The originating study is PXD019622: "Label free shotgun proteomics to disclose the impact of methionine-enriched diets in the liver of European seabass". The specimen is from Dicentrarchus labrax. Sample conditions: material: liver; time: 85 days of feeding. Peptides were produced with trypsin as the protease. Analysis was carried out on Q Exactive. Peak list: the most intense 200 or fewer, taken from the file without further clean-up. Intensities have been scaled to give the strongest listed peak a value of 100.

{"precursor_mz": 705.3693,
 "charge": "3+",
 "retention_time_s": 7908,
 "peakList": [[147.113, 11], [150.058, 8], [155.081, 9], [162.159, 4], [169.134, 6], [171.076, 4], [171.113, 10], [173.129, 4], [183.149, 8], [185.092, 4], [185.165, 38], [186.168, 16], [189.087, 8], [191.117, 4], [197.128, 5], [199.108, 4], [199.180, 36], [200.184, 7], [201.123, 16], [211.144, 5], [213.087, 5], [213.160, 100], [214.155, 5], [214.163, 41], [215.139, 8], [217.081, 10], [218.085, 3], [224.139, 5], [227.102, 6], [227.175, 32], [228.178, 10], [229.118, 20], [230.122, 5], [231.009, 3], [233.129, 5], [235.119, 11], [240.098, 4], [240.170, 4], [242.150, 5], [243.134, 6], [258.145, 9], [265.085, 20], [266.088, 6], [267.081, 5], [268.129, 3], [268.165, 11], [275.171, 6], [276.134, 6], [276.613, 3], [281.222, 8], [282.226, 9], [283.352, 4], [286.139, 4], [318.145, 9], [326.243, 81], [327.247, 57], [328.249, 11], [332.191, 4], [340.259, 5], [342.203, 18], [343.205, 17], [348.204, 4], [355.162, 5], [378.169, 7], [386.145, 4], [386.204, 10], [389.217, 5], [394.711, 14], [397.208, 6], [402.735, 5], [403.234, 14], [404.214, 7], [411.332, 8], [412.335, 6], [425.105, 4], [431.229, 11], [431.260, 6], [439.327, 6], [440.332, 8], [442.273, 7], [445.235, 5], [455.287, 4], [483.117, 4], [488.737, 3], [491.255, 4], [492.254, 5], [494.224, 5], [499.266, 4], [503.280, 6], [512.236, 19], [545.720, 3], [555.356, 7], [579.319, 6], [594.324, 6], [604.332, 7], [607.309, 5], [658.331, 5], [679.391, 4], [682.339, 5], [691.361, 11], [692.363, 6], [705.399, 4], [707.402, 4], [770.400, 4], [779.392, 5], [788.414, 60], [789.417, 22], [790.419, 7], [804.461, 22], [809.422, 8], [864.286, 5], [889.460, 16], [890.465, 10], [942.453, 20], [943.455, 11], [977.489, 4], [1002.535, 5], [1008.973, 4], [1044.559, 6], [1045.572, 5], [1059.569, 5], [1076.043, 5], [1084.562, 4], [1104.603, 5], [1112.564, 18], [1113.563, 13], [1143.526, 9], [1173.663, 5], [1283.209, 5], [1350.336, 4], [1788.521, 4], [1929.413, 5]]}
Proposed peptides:
- YPGLPGLEDLGITPSTVEQK, confident
Error: -3.9 ppm; Bonds covered: 13 of 19; From protein: NADH dehydrogenase [ubiquinone] 1 alpha subcomplex subunit 9, mitochondrial (ndufa9a, A0A8C4H288); Location: 335-354; Neutral mass: 2113.086 Da; Order not shown by the fragments: Y1-G3, P5-D9
Explained peaks: {"788.414": "y7", "789.417": "y7 isotope", "942.453": "b9", "512.236": "int PGLED", "1112.564": "b11", "889.460": "y8", "394.711": "y7++", "403.234": "a4", "1113.563": "b11 isotope", "691.361": "y6", "268.165": "int PGL", "431.229": "b4", "147.113": "y1", "943.455": "b9 isotope", "386.204": "y3-H2O", "890.465": "y8 isotope", "258.145": "y2-NH3", "318.145": "b3", "809.422": "b8-H2O", "790.419": "y7 2nd isotope", "604.332": "y5", "404.214": "y3", "397.208": "int PGLE", "503.280": "y4", "692.363": "y6 isotope", "275.171": "y2", "445.235": "y8++", "233.129": "a2", "1059.569": "y10", "1084.562": "a11", "770.400": "y7-H2O", "286.139": "int DLG"}